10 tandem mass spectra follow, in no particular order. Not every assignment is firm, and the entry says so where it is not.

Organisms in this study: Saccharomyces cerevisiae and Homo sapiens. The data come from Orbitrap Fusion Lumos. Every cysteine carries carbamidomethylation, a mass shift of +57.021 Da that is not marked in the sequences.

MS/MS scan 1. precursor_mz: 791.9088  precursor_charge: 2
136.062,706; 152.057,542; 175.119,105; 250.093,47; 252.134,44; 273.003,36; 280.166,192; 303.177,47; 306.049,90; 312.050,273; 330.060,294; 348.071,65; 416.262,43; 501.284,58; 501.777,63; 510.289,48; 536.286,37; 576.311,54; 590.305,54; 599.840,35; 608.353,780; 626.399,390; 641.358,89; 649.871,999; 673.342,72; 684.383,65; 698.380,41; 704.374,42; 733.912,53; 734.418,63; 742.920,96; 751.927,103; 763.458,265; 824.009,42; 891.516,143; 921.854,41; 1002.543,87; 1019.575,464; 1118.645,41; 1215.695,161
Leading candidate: VST[Phospho]PVQQHPLLQR
Assignment confidence: 90%
Alternative assignments: VS[Phospho]TPVQQHPLLQR, 5%
Localization is not certain.
Neutral mass: 1581.803 Da
What each peak is under the best match:
136.062,706 ?; 152.057,542 ?; 175.119,105 y1; 250.093,47 ?; 252.134,44 ?; 273.003,36 ?; 280.166,192 ?; 303.177,47 y2; 306.049,90 ?; 312.050,273 ?; 330.060,294 ?; 348.071,65 ?; 416.262,43 y3; 501.284,58 ?; 501.777,63 y8-NH3++; 510.289,48 y8++; 536.286,37 ?; 576.311,54 ?; 590.305,54 PVQQH internal; 599.840,35 y10-NH3++; 608.353,780 y10++; 626.399,390 y5; 641.358,89 ?; 649.871,999 y11-H3PO4++; 673.342,72 ?; 684.383,65 ?; 698.380,41 ?; 704.374,42 ?; 733.912,53 ?; 734.418,63 ?; 742.920,96 precursor-H3PO4++; 751.927,103 ?; 763.458,265 y6; 824.009,42 ?; 891.516,143 y7; 921.854,41 ?; 1002.543,87 y8-NH3; 1019.575,464 y8; 1118.645,41 y9; 1215.695,161 y10

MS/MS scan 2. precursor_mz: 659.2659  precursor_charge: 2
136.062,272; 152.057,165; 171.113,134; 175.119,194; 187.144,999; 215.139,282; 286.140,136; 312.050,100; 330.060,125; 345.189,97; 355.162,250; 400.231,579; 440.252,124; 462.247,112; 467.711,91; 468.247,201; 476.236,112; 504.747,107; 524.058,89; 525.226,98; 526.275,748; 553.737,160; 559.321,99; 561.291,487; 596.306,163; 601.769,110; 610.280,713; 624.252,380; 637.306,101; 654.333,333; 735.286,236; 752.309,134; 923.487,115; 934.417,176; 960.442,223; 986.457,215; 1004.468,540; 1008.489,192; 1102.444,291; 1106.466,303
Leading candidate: IGDS[Phospho]LQGS[Phospho]PQR
Assignment confidence: 99%
Alternative assignments: none
Neutral mass: 1316.517 Da
What each peak is:
136.062,272 ?; 152.057,165 ?; 171.113,134 b2; 175.119,194 y1; 187.144,999 ?; 215.139,282 ?; 286.140,136 b3; 312.050,100 ?; 330.060,125 ?; 345.189,97 ?; 355.162,250 b4-H3PO4; 400.231,579 y3; 440.252,124 ?; 462.247,112 ?; 467.711,91 y8-H3PO4++; 468.247,201 b5-H3PO4; 476.236,112 ?; 504.747,107 ?; 524.058,89 ?; 525.226,98 y9-H3PO4++; 526.275,748 y5-H3PO4; 553.737,160 y10-H3PO4++; 559.321,99 ?; 561.291,487 ?; 596.306,163 b6-H3PO4; 601.769,110 ?; 610.280,713 precursor-H3PO4++; 624.252,380 y5; 637.306,101 ?; 654.333,333 y6-H3PO4; 735.286,236 y6-NH3; 752.309,134 y6; 923.487,115 ?; 934.417,176 y8-H3PO4; 960.442,223 ?; 986.457,215 ?; 1004.468,540 ?; 1008.489,192 ?; 1102.444,291 ?; 1106.466,303 y10-H3PO4

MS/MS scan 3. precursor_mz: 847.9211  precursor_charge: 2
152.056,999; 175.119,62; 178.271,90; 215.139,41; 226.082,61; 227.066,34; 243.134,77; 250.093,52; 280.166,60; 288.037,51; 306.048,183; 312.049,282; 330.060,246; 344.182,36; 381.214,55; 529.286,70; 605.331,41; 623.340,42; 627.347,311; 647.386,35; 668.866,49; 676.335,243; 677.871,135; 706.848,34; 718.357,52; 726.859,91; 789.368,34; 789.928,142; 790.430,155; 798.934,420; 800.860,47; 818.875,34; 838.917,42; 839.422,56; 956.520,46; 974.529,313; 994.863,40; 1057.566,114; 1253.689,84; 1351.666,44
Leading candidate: unknown
Neutral mass: 1693.828 Da

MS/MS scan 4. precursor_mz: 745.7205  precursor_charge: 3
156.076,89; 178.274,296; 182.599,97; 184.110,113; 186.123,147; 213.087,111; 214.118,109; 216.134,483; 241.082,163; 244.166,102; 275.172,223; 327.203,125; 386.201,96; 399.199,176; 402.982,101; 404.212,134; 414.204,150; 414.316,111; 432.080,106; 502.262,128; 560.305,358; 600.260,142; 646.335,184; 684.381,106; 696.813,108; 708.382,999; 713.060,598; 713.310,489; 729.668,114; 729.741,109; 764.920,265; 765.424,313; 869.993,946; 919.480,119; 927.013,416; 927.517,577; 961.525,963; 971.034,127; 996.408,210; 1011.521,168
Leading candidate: no reliable match
Neutral mass: 2234.140 Da

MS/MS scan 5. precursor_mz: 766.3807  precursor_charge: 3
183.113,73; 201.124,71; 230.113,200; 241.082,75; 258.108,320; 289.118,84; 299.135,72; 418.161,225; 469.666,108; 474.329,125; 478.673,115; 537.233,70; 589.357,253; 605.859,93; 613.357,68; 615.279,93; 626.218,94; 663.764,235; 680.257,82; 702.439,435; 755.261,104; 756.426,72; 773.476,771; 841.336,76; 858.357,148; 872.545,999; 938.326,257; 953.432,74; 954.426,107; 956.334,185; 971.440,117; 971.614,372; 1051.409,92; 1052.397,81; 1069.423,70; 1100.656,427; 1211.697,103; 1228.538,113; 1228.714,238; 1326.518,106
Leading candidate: TQS[Phospho]TQENSLQEVVAIDTLLK
Assignment confidence: 80%
Alternative assignments: TQST[Phospho]QENSLQEVVAIDTLLK, 15%
Localization is not certain.
Neutral mass: 2296.120 Da
What each peak is under the best match:
183.113,73 SL-H2O internal; 201.124,71 SL internal; 230.113,200 b2; 241.082,75 ?; 258.108,320 QE internal; 289.118,84 ?; 299.135,72 b3-H3PO4; 418.161,225 ?; 469.666,108 ?; 474.329,125 y4; 478.673,115 ?; 537.233,70 ?; 589.357,253 y5; 605.859,93 y11-H2O++; 613.357,68 ?; 615.279,93 ?; 626.218,94 b5; 663.764,235 ?; 680.257,82 ?; 702.439,435 y6; 755.261,104 b6; 756.426,72 ?; 773.476,771 y7; 841.336,76 ?; 858.357,148 b8-H3PO4; 872.545,999 y8; 938.326,257 b8-H2O; 953.432,74 ?; 954.426,107 ?; 956.334,185 b8; 971.440,117 b9-H3PO4; 971.614,372 y9; 1051.409,92 b9-H2O; 1052.397,81 b9-NH3; 1069.423,70 b9; 1100.656,427 y10; 1211.697,103 y11-NH3; 1228.538,113 b11-H3PO4; 1228.714,238 y11; 1326.518,106 b11

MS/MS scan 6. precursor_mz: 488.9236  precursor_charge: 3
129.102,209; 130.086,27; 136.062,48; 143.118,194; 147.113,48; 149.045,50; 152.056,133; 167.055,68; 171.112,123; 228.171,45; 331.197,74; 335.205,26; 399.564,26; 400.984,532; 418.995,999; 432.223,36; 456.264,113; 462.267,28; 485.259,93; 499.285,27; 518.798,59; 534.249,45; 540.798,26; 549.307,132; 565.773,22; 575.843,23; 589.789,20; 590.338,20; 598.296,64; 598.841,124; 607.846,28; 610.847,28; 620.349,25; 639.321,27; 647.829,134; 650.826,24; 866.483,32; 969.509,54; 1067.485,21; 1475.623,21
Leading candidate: AVVKGNELRS[Phospho]PSK
Assignment confidence: 99%
Alternative assignments: none
Neutral mass: 1463.749 Da
What each peak is:
129.102,209 y1-H2O; 130.086,27 y1-NH3; 136.062,48 ?; 143.118,194 a2; 147.113,48 y1; 149.045,50 ?; 152.056,133 ?; 167.055,68 ?; 171.112,123 b2; 228.171,45 ?; 331.197,74 y3; 335.205,26 y6-H3PO4++; 399.564,26 ?; 400.984,532 ?; 418.995,999 ?; 432.223,36 y11+++; 456.264,113 precursor-H3PO4+++; 462.267,28 ?; 485.259,93 y9-H3PO4++; 499.285,27 ?; 518.798,59 b10-H3PO4++; 534.249,45 y9++; 540.798,26 ?; 549.307,132 y10-H3PO4++; 565.773,22 ?; 575.843,23 ?; 589.789,20 ?; 590.338,20 ?; 598.296,64 y10++; 598.841,124 y11-H3PO4++; 607.846,28 ?; 610.847,28 ?; 620.349,25 ?; 639.321,27 y11-NH3++; 647.829,134 y11++; 650.826,24 b12-H2O++; 866.483,32 ?; 969.509,54 y9-H3PO4; 1067.485,21 y9; 1475.623,21 ?

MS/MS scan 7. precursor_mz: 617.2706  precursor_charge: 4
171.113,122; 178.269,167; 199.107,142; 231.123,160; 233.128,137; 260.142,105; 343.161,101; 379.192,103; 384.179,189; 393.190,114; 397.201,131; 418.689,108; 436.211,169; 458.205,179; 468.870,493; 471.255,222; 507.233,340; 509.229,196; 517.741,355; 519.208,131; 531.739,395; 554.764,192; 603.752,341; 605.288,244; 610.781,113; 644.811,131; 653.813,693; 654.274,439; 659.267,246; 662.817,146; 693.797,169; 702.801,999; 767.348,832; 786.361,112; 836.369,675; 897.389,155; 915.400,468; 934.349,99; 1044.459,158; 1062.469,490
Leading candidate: MKHPYEEFPTGS[Phospho]KSPYNMSR
Assignment confidence: 75%
Alternative assignments: MKHPYEEFPTGSKS[Phospho]PYNMSR, 20%
Localization is not certain.
Neutral mass: 2465.053 Da
What each peak is under the best match:
171.113,122 ?; 178.269,167 ?; 199.107,142 b3++; 231.123,160 ?; 233.128,137 ?; 260.142,105 b2; 343.161,101 ?; 379.192,103 b3-H2O; 384.179,189 y6++; 393.190,114 y3; 397.201,131 b3; 418.689,108 y7-H2O++; 436.211,169 ?; 458.205,179 b7++; 468.870,493 y12+++; 471.255,222 ?; 507.233,340 y4; 509.229,196 ?; 517.741,355 ?; 519.208,131 PYEE internal; 531.739,395 b8++; 554.764,192 y10-H3PO4++; 603.752,341 y10++; 605.288,244 y11-H3PO4++; 610.781,113 ?; 644.811,131 ?; 653.813,693 y12-H3PO4++; 654.274,439 y11++; 659.267,246 ?; 662.817,146 ?; 693.797,169 ?; 702.801,999 y12++; 767.348,832 y6; 786.361,112 b6; 836.369,675 y7-H2O; 897.389,155 b7-H2O; 915.400,468 b7; 934.349,99 ?; 1044.459,158 b8-H2O; 1062.469,490 b8

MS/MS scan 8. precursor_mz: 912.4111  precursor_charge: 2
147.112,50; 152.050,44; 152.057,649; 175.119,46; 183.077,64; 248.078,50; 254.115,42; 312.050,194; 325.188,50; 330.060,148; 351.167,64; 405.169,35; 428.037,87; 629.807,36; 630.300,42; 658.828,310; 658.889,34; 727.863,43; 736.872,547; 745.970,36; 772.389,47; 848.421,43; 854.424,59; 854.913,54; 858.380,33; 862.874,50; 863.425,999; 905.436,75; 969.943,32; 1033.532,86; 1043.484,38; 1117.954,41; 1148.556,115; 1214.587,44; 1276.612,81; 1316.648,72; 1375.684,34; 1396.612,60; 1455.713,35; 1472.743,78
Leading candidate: [Acetyl]-S[Phospho]AAPVQDKDTLSNAER
Assignment confidence: 99%
Alternative assignments: none
Neutral mass: 1822.808 Da
What each peak is:
147.112,50 ?; 152.050,44 ?; 152.057,649 ?; 175.119,46 y1; 183.077,64 b2-H3PO4; 248.078,50 ?; 254.115,42 b3-H3PO4; 312.050,194 ?; 325.188,50 PVQ internal; 330.060,148 ?; 351.167,64 b4-H3PO4; 405.169,35 ?; 428.037,87 ?; 629.807,36 y11-H2O++; 630.300,42 y11-NH3++; 658.828,310 ?; 658.889,34 ?; 727.863,43 y13-H2O++; 736.872,547 y13++; 745.970,36 ?; 772.389,47 y14++; 848.421,43 ?; 854.424,59 ?; 854.913,54 ?; 858.380,33 ?; 862.874,50 ?; 863.425,999 precursor-H3PO4++; 905.436,75 y8; 969.943,32 ?; 1033.532,86 y9; 1043.484,38 ?; 1117.954,41 ?; 1148.556,115 y10; 1214.587,44 ?; 1276.612,81 y11; 1316.648,72 ?; 1375.684,34 y12; 1396.612,60 ?; 1455.713,35 y13-NH3; 1472.743,78 y13

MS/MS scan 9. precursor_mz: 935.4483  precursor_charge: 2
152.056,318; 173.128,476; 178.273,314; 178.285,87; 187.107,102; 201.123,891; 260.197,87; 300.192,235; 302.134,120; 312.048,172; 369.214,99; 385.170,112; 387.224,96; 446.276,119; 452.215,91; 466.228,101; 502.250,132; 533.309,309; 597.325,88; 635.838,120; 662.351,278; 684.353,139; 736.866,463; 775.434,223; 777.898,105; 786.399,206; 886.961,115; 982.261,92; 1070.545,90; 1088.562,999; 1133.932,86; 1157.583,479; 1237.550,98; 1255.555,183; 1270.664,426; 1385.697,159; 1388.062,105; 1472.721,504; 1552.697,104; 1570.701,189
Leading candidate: SLVSDLS[Phospho]PSELESWLK
Assignment confidence: 99%
Alternative assignments: none
Neutral mass: 1868.882 Da
What each peak is:
152.056,318 ?; 173.128,476 a2; 178.273,314 ?; 178.285,87 ?; 187.107,102 VS internal; 201.123,891 b2; 260.197,87 y2; 300.192,235 b3; 302.134,120 VSD internal; 312.048,172 ?; 369.214,99 b4-H2O; 385.170,112 ?; 387.224,96 b4; 446.276,119 y3; 452.215,91 ?; 466.228,101 ?; 502.250,132 b5; 533.309,309 y4; 597.325,88 b6-H2O; 635.838,120 y11-H3PO4++; 662.351,278 y5; 684.353,139 b7-H3PO4; 736.866,463 y13-H3PO4++; 775.434,223 y6; 777.898,105 ?; 786.399,206 y14-H3PO4++; 886.961,115 ?; 982.261,92 ?; 1070.545,90 y9-H2O; 1088.562,999 y9; 1133.932,86 ?; 1157.583,479 y10-H3PO4; 1237.550,98 y10-H2O; 1255.555,183 y10; 1270.664,426 y11-H3PO4; 1385.697,159 y12-H3PO4; 1388.062,105 ?; 1472.721,504 y13-H3PO4; 1552.697,104 y13-H2O; 1570.701,189 y13

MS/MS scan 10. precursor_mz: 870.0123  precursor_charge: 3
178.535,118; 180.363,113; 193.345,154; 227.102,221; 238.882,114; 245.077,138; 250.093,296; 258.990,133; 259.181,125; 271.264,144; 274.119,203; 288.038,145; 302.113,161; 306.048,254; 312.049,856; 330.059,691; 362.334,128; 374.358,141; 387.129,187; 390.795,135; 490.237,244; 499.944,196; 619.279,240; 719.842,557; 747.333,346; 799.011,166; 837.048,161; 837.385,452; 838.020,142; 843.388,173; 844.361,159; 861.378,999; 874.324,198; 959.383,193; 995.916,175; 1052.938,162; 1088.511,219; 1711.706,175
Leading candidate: no confident match
Neutral mass: 2607.015 Da